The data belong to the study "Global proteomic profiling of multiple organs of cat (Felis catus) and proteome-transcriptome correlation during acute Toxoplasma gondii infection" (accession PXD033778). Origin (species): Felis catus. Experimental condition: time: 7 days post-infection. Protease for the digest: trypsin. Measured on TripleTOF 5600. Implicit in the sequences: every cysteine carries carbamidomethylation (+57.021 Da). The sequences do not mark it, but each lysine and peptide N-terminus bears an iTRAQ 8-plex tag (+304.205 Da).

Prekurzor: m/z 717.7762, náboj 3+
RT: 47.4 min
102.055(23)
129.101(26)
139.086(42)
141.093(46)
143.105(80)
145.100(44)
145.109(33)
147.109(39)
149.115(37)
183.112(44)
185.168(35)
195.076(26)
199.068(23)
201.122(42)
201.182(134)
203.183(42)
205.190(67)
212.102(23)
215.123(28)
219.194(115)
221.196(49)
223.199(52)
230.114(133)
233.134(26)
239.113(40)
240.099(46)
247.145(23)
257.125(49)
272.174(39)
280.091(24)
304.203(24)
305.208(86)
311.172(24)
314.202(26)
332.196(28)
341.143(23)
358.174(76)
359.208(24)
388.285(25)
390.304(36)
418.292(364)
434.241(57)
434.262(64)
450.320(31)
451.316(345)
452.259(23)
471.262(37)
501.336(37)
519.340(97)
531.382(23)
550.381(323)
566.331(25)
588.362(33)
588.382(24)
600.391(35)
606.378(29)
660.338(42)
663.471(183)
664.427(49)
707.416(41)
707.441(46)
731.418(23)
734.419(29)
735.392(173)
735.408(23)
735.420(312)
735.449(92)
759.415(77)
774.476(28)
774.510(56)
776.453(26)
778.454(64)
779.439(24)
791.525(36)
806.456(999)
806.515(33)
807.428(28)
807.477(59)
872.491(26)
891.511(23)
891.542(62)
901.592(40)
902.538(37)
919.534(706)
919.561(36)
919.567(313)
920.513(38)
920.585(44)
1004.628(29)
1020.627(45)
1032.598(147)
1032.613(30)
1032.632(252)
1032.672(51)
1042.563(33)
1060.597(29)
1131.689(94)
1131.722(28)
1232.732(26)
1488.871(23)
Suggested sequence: ITSEALLVTQQLVK, 99%
Modified residues: only the fixed ones
Calculated mass: 2150.3136 Da
Precursor error: -3.2 ppm
Explained intensity: 59%
Cleavages seen: 13 of 13
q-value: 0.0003
Species: Felis catus
Neutral mass: 2150.307 Da
Matched peaks: 102.06 is Imm-E, 183.11 is internal VT-H2O, 201.12 is internal VT, 212.10 is internal TQ-H2O, 230.11 is internal TQ, 257.13 is internal QQ, 305.21 is tag ion, 390.30 is a1+, 418.29 is b1+, 451.32 is y1+, 501.34 is b2-H2O+, 519.34 is b2+, 550.38 is y2+, 588.36 is b3-H2O+, 606.38 is b3+, 663.47 is y3+, 664.43 is y9-H2O++, 707.42 is a4+, 735.42 is b4+, 774.51 is y4-NH3+, 778.45 is a5+, 791.53 is y4+, 806.46 is b5+, 891.54 is a6+, 919.53 is b6+, 1004.63 is a7+, 1020.63 is y6+, 1032.63 is b7+, 1131.69 is b8+, 1232.73 is b9+, 1488.87 is b11+